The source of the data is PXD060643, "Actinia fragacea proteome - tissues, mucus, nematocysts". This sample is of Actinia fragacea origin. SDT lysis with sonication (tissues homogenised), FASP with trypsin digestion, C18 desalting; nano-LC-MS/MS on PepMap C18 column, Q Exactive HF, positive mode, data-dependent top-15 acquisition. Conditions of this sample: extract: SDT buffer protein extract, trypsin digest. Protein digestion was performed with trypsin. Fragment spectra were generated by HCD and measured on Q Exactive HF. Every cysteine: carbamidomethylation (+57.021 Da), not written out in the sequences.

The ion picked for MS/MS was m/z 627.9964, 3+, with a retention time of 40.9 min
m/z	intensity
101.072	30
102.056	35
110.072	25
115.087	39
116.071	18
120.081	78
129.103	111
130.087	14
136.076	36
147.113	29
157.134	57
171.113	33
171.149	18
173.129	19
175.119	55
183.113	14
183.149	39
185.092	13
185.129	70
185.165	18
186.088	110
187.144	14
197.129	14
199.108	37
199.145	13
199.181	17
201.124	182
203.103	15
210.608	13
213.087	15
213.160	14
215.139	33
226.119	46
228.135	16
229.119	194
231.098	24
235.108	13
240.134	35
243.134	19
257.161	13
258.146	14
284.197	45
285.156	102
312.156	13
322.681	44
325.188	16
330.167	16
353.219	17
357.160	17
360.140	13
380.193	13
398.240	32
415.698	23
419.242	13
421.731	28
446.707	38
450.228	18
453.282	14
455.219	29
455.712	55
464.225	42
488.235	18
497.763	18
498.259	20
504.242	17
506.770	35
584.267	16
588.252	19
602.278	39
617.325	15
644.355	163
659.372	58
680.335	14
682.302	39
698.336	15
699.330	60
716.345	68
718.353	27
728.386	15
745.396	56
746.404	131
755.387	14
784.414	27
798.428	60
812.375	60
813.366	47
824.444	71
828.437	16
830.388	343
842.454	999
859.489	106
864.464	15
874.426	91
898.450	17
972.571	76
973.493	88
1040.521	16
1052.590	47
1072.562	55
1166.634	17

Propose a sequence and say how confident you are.
1. VETEEKNPLPTPQMLR [99%]

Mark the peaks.
101.072 → imm. Q
102.056 → imm. E
171.113 → internal PT-CO
175.119 → y1
199.108 → internal PT
201.124 → a2
203.103 → internal ET-CO
213.087 → internal ET-H2O
226.119 → internal PQ
229.119 → b2
231.098 → internal ET
240.134 → internal EK-H2O
258.146 → internal EK
312.156 → b3-H2O
322.681 → y5²⁺
325.188 → internal NPL
330.167 → b3
357.160 → internal PQM
360.140 → internal ETE
415.698 → b7²⁺
419.242 → y3
421.731 → y7²⁺
453.282 → internal KNPL
455.219 → b8-H2O²⁺
455.712 → b8-NH3²⁺
464.225 → b8²⁺
488.235 → internal TEEK
588.252 → b5
644.355 → y5
698.336 → b6-H2O
716.345 → b6
745.396 → y6
812.375 → b7-H2O
813.366 → b7-NH3
824.444 → y7-H2O
830.388 → b7
842.454 → y7
1040.521 → b9
1052.590 → y9
1166.634 → y10

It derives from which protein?
Microtubule-associated protein futsch-like (LOC116298974, A0A6P8ICI1, Actinia tenebrosa), residues 175 to 190.

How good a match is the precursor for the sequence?
Theory gives m/z 627.9961; the error is then +0.4 ppm.

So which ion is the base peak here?
m/z 842.454, ion y7, the last 7 residues (PTPQMLR), charge 1+.